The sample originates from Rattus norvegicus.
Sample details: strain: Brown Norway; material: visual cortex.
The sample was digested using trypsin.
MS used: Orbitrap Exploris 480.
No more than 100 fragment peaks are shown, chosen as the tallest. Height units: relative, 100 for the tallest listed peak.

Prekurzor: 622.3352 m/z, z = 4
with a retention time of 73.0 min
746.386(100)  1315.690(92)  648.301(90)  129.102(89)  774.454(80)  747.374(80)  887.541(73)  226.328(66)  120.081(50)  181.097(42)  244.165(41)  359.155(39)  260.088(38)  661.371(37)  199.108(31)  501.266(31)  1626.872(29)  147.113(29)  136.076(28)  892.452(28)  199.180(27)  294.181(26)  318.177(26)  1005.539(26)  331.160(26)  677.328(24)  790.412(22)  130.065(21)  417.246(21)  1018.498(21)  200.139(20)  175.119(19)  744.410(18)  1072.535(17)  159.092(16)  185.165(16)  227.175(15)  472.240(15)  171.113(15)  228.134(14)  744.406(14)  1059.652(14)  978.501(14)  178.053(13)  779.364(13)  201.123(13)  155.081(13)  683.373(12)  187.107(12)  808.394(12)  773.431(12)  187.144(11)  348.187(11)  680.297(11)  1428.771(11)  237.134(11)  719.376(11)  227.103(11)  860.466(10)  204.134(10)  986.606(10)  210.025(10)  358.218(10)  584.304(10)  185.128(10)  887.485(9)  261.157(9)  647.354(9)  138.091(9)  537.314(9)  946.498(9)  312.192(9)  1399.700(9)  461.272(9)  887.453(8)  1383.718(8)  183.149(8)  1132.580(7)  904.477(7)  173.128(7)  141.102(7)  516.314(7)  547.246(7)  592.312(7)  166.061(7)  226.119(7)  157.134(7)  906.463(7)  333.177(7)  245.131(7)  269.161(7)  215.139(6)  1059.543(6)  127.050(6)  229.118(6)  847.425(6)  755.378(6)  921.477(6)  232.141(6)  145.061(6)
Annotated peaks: 147.11 [y1 +K]; 244.17 [y2 +P]; 1315.69 [y11]; 1428.77 [y12 +L]; 1626.87 [y14 +PT]; 501.27 [b5]; 648.30 [b6 +M[Oxidation]]; 747.37 [b7 +V]; 129.10 [y1-H2O]; 584.30 [b6-CH4SO]; 683.37 [b7-CH4SO]; 755.38 [b14-NH3²⁺]; 719.38 [a7]; 294.18 [LPT-H2O internal]; 312.19 [LPT internal]; 120.08 [imm(F)]
Match: KGESVM[Oxidation]VLPTLPEEEAKQLFPK 90%
Modifications: oxidation on M6
Formula: C112H184N26O35S
Calculated monoisotopic mass: 2485.3138 Da
Mass error: -0.9 ppm
Backbone bonds with an ion: 8 of 21
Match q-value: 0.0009
From protein: Peroxiredoxin-6 (Prdx6, O35244)
Protein's organism: Rattus norvegicus
Residues whose order the peaks leave open: K1-V5, P9-T10, P12-F20